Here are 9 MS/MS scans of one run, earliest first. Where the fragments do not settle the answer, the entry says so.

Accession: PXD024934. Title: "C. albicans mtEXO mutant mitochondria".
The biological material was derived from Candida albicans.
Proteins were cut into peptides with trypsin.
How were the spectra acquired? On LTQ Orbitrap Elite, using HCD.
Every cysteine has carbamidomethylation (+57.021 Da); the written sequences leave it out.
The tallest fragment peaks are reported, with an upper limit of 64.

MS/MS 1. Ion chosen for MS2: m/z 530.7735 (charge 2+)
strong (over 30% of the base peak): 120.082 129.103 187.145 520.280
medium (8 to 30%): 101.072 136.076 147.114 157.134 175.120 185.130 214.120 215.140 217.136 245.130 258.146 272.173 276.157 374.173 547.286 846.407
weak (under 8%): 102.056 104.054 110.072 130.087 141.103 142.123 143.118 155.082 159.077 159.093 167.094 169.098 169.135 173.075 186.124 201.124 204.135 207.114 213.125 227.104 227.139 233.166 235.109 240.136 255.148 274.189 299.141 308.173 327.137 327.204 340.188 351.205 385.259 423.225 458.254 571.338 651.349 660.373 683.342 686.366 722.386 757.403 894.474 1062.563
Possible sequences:
- TIYYPFEK - very high, 99%
PTMs: none | Formula: C53H73N9O14 | From protein: 4Fe-4S ferredoxin-type domain-containing protein (CAALFM_C109020WA, A0A1D8PEH4) | Observed mass: 1059.532 Da | Termini: one end was not made by the enzyme
Ions assigned: 187.145 -> a2 | 520.280 -> y4 | 129.103 -> y1-H2O | 120.082 -> Imm-F | 136.076 -> Imm-Y | 215.140 -> b2 | 217.136 -> internal-PF-CO | 374.173 -> internal-PFE | 245.130 -> internal-PF | 147.114 -> y1 | 846.407 -> y6 | 276.157 -> y2 | 258.146 -> y2-H2O | 299.141 -> internal-YY-CO | 130.087 -> y1-NH3 | 683.342 -> y5 | 102.056 -> Imm-E | 423.225 -> y3 | 327.137 -> internal-YY

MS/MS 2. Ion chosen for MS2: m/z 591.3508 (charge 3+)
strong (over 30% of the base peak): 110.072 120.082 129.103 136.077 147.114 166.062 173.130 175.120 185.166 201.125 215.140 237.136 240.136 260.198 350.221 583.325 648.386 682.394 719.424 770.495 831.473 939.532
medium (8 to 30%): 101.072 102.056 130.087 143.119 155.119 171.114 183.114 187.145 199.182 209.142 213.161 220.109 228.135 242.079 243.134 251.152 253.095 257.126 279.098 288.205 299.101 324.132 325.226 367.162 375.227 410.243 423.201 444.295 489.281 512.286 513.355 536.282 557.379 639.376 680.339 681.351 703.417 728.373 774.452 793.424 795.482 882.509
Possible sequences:
- VHILGAGAIGSLVAHDLK at M+1 - very high, 99%
PTMs: none | Formula: C80H135N23O22 | From protein: 2-dehydropantoate 2-reductase (CAALFM_C505140WA, A0A1D8PP61) | Observed mass: 1771.031 Da (M+1 peak)
Ions assigned: 237.136 -> b2 | 110.072 -> Imm-H | 939.532 -> y9 | 719.424 -> b8 | 350.221 -> b3 | 129.103 -> y1-H2O | 583.325 -> y5 | 147.114 -> y1 | 682.394 -> y6 | 260.198 -> y2 | 648.386 -> b7 | 512.286 -> y4 | 130.087 -> y1-NH3 | 324.132 -> internal-AHD | 209.142 -> a2 | 375.227 -> y3 | 882.509 -> y8 | 795.482 -> y7 | 257.126 -> internal-GAGA | 423.201 -> internal-VAHD

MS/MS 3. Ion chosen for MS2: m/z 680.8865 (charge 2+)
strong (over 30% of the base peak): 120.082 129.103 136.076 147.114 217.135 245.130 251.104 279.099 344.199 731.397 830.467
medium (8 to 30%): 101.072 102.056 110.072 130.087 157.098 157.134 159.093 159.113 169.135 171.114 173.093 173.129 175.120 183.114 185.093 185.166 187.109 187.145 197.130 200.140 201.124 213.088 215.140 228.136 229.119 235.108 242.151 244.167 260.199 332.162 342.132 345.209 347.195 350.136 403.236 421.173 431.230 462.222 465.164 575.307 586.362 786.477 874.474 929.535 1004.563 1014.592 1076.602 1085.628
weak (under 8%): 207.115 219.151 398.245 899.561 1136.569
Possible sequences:
- VSPFVVGVIDAEK at M+1 - very high, 99%
PTMs: none | Formula: C63H102N14O19 | From protein: Proline dehydrogenase (PUT1, A0A1D8PNH4) | Observed mass: 1359.758 Da (M+1 peak)
Ions assigned: 120.082 -> Imm-F | 830.467 -> y8 | 731.397 -> y7 | 147.114 -> y1 | 129.103 -> y1-H2O | 344.199 -> internal-PFV | 929.535 -> y9 | 130.087 -> y1-NH3 | 575.307 -> y5 | 1076.602 -> y10 | 159.113 -> a2 | 347.195 -> y3 | 462.222 -> y4 | 187.109 -> b2 | 431.230 -> b4 | 102.056 -> Imm-E | 403.236 -> a4 | 332.162 -> internal-SPF

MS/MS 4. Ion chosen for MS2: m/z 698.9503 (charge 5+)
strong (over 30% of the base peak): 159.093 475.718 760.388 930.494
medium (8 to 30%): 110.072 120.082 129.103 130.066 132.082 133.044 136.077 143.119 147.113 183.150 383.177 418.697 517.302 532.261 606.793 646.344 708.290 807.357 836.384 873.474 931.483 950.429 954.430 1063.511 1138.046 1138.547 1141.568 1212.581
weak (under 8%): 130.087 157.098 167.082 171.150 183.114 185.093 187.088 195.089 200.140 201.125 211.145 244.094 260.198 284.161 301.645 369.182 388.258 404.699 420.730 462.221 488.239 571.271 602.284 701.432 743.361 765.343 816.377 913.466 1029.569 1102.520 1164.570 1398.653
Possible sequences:
- GHGHVNYANIPSVMYTHPEVAWVGLNEEQLK at M+1 - very high, 99%
PTMs: none | Formula: C157H233N43O46S | From protein: Dihydrolipoyl dehydrogenase (LPD1, Q59RQ6) | Observed mass: 3489.715 Da (M+1 peak)
Ions assigned: 159.093 -> Imm-W | 930.494 -> y8 | 475.718 -> b9^2 | 760.388 -> y6 | 950.429 -> b9 | 1063.511 -> b10 | 1138.547 -> b21^2 iso1 | 532.261 -> b10^2 | 418.697 -> b8^2 | 136.077 -> Imm-Y | 1138.046 -> b21^2 | 129.103 -> y1-H2O | 110.072 -> Imm-H | 383.177 -> b7^2 | 147.113 -> y1 | 836.384 -> b8 | 646.344 -> y5 | 183.150 -> internal-IP-CO | 517.302 -> y4 | 873.474 -> y7 | 1029.569 -> y9 | 244.094 -> internal-NE | 488.239 -> b5 | 157.098 -> internal-VG | 185.093 -> internal-PS | 130.087 -> y1-NH3 | 260.198 -> y2 | 743.361 -> y6-NH3 | 602.284 -> b6 | 195.089 -> b2 | 301.645 -> b6^2 | 388.258 -> y3 | 765.343 -> b7 | 167.082 -> internal-PS-H2O | 913.466 -> y8-NH3 | 211.145 -> internal-IP | 284.161 -> internal-PSV | 1102.520 -> b20^2

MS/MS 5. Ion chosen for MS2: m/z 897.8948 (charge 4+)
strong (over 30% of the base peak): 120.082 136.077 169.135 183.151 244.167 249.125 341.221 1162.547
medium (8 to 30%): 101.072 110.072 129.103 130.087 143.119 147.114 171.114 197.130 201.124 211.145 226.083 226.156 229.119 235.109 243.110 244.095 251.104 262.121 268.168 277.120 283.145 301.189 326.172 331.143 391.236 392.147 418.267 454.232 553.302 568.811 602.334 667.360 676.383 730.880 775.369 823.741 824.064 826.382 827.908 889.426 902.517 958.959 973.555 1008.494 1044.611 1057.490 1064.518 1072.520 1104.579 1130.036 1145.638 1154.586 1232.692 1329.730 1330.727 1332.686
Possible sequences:
- FEDYNQYTVSYFWDKEDEEDDHLEVFPK at M+1 - low, 45%
- FEDYN[+0.9840]QYTVSYFWDKEDEEDDHLEVFPK - very low, 10%
Observed mass: 3587.550 Da (M+1 peak)
Ions assigned for the leading candidate: 120.082 -> Imm-F | 136.077 -> Imm-Y | 244.167 -> y2 | 249.125 -> a2 | 129.103 -> y1-H2O | 147.114 -> y1 | 392.147 -> b3 | 110.072 -> Imm-H | 277.120 -> b2 | 101.072 -> Imm-Q | 130.087 -> y1-NH3 | 226.156 -> y2-H2O | 391.236 -> y3

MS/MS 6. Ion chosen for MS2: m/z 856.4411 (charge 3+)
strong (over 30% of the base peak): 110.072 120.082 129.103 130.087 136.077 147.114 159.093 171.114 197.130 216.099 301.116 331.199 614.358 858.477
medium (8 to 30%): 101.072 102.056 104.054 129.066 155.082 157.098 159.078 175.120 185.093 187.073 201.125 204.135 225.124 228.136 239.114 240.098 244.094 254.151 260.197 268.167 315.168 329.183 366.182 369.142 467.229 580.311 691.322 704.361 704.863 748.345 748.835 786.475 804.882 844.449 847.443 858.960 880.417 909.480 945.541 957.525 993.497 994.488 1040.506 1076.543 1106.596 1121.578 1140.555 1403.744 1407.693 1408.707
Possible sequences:
- DANLKDSIEEHENLIEQAANALK at M+2 - high, 90%
PTMs: none | Formula: C108H177N31O41 | From protein: Uncharacterized protein (CAALFM_C700350CA, A0A1D8PQJ8) | Observed mass: 2566.301 Da (M+2 peak)
Ions assigned: 110.072 -> Imm-H | 129.103 -> y1-H2O | 147.114 -> y1 | 301.116 -> b3 | 130.087 -> y1-NH3 | 101.072 -> Imm-Q | 748.345 -> b13^2 | 102.056 -> Imm-E | 187.073 -> b2 | 159.078 -> a2 | 804.882 -> b14^2 | 691.322 -> b12^2 | 844.449 -> y8 | 957.525 -> y9 | 260.197 -> y2 | 1076.543 -> y19^2

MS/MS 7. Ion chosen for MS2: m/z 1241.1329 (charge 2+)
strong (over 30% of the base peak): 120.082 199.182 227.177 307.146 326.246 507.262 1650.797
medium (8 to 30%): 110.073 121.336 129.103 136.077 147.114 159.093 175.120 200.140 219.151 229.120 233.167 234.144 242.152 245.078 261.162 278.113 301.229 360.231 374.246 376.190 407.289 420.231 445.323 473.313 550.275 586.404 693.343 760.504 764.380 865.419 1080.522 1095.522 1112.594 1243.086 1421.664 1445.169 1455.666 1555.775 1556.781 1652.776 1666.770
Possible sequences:
- LLVFLDEPTSGLDSQTAWSICK at M+1 - very high, 99%
PTMs: only the fixed ones | Formula: C111H174N26O36S | Observed mass: 2480.251 Da (M+1 peak)
Ions assigned: 227.177 -> b2 | 1650.797 -> y15 | 307.146 -> y2 | 120.082 -> Imm-F | 199.182 -> a2 | 326.246 -> b3 | 507.262 -> y4 | 693.343 -> y5 | 129.103 -> y1-H2O | 376.190 -> internal-FLD | 360.231 -> internal-LVF | 261.162 -> internal-FL | 865.419 -> y7 | 147.114 -> y1 | 420.231 -> y3 | 245.078 -> internal-DE | 1080.522 -> y9 | 473.313 -> b4 | 229.120 -> internal-LD | 445.323 -> a4 | 233.167 -> internal-FL-CO | 586.404 -> b5 | 764.380 -> y6 | 159.093 -> Imm-W

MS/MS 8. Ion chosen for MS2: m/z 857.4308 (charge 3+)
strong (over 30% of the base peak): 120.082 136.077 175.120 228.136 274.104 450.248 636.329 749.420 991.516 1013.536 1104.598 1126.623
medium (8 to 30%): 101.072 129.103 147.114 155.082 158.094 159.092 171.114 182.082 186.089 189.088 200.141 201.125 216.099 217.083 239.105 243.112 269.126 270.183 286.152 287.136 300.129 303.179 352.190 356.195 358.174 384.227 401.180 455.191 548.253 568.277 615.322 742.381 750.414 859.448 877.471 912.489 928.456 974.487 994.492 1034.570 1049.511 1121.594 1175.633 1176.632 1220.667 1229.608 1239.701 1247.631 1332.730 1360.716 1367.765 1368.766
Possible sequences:
- ATNANFEGLFTNNAINQLWFQR at M+1 - high, 95%
PTMs: none | Formula: C116H169N33O34 | From protein: Mitochondrial 37S ribosomal protein MRP1 (CAALFM_C301850WA, A0A1D8PJB1) | Observed mass: 2569.271 Da (M+1 peak)
Ions assigned: 120.082 -> Imm-F | 991.516 -> y7 | 636.329 -> y4 | 1104.598 -> y8 | 450.248 -> y3 | 175.120 -> y1 | 749.420 -> y5 | 228.136 -> internal-IN | 455.191 -> b5-NH3 | 877.471 -> y6 | 186.089 -> internal-NA | 243.112 -> internal-NQ | 216.099 -> internal-TN | 303.179 -> y2 | 287.136 -> b3 | 171.114 -> internal-GL | 159.092 -> Imm-W | 269.126 -> b3-H2O | 200.141 -> internal-IN-CO | 158.094 -> y1-NH3 | 974.487 -> y7-NH3 | 358.174 -> b4 | 155.082 -> b2-H2O | 300.129 -> internal-NAN | 1176.632 -> y9 iso1 | 286.152 -> y2-NH3 | 401.180 -> internal-TNAN | 1175.633 -> y9 | 101.072 -> Imm-Q | 356.195 -> internal-INQ

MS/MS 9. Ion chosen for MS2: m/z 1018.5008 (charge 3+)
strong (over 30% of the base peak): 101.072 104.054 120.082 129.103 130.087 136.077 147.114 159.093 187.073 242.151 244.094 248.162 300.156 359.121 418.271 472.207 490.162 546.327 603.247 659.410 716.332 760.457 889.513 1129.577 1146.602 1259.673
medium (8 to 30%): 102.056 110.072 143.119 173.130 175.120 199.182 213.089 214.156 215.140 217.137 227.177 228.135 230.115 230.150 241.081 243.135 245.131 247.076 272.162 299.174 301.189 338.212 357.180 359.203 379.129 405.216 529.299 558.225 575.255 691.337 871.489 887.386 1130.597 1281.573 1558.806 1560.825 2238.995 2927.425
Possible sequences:
- MDDQLIGNCEFGLGELLQEETIQGITK at M+2 - very high, 98%
PTMs: only the fixed ones | Formula: C130H211N33O47S2 | From protein: Uncharacterized protein (TCB3, A0A1D8PCX0) | Observed mass: 3052.481 Da (M+2 peak)
Ions assigned: 1146.602 -> y10 | 248.162 -> y2 | 120.082 -> Imm-F | 418.271 -> y4 | 603.247 -> b5 | 147.114 -> y1 | 129.103 -> y1-H2O | 242.151 -> internal-QL | 760.457 -> y7 | 546.327 -> y5 | 1129.577 -> y10-NH3 | 101.072 -> Imm-Q | 490.162 -> b4 | 300.156 -> internal-LGE | 716.332 -> b6 | 244.094 -> internal-DQ | 104.054 -> Imm-M | 187.073 -> internal-GE | 472.207 -> internal-DDQL | 659.410 -> y6 | 359.121 -> internal-DDQ | 130.087 -> y1-NH3 | 247.076 -> b2 | 529.299 -> y5-NH3 | 214.156 -> internal-QL-CO | 102.056 -> Imm-E | 228.135 -> internal-GLG | 199.182 -> internal-LI-CO | 299.174 -> internal-IQG | 357.180 -> internal-DQL | 230.150 -> y2-H2O | 887.386 -> b8 | 227.177 -> internal-LI | 575.255 -> a5 | 871.489 -> y8-H2O | 272.162 -> internal-GIT | 215.140 -> internal-TI | 243.135 -> internal-EL